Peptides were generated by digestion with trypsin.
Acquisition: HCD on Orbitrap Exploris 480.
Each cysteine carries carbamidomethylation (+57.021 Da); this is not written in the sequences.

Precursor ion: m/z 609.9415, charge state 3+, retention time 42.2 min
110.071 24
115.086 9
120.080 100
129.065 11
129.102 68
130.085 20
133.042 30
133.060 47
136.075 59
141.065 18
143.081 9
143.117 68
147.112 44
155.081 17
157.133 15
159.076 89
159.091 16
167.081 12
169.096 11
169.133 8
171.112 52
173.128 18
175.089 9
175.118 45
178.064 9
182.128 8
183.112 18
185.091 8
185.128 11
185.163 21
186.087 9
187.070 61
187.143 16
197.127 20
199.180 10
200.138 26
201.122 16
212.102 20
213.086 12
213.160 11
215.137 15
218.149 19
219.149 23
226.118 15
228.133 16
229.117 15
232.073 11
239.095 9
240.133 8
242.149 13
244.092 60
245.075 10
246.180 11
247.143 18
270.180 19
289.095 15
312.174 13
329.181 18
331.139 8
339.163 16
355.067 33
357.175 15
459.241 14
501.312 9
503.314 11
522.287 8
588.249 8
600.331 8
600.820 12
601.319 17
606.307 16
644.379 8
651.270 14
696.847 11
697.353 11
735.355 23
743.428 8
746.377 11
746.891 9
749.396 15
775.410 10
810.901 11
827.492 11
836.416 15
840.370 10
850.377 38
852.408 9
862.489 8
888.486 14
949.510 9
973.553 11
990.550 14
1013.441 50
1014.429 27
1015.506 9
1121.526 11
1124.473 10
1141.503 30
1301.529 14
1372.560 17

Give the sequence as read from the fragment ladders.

Precursor at m/z 609.9415 and 3+, hence neutral mass 1826.803 Da.

y ladder, starting at 19.018 for water plus a proton, read from the C-terminus:
y1 175.118: +156.100 = R
y2 312.174: +137.056 = H
y3 459.241: +147.067 = F
y4 606.307: +147.066 = F
y5 735.355: +129.048 = E
y6 850.377: +115.022 = D
y7 1013.441: +163.064 = Y
y8 1141.503: +128.062 = Q
y9 1301.529: +160.026 = C(+57.02)
y10 1372.560: +71.031 = A
How far from the last y ion to MH+? 455.25 = a stretch of undetermined residues

For the b series, read from the N-terminus and start from a proton (1.007):
b? 187.070: +186.063 = a gap, perhaps W, or A + D, or E + G
b? 244.092: +57.022 = G
b? 357.175: +113.083 = L/I

Given the precursor mass, the b ion at 357.175 and the y ion at 1372.560 break bonds that are 99.08 apart: V

Putting the steps together: <186.063>GLVACQYDEFFHR. This is not a full sequence. Each L may be isoleucine.

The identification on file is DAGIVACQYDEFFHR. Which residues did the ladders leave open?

The gap of 186.063 is DA, calculated 186.064.
The whole peptide comes to 1826.805 Da, against 1826.803 measured.

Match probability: 99%
Annotation: 110.07 imm(H) | 120.08 imm(F) | 133.04 imm(C(cam)) | 136.08 imm(Y) | 159.08 a2 | 175.12 y1 | 187.07 b2 | 242.15 internal-AGI | 244.09 b3 | 270.18 internal-GIV | 312.17 y2 | 329.18 a4 | 331.14 internal-VAC | 339.16 b4-H2O | 357.18 b4 | 459.24 y3 | 606.31 y4 | 651.27 y9²⁺ | 735.36 y5 | 850.38 y6 | 1013.44 y7 | 1124.47 y8-NH3 | 1141.50 y8 | 1301.53 y9 | 1372.56 y10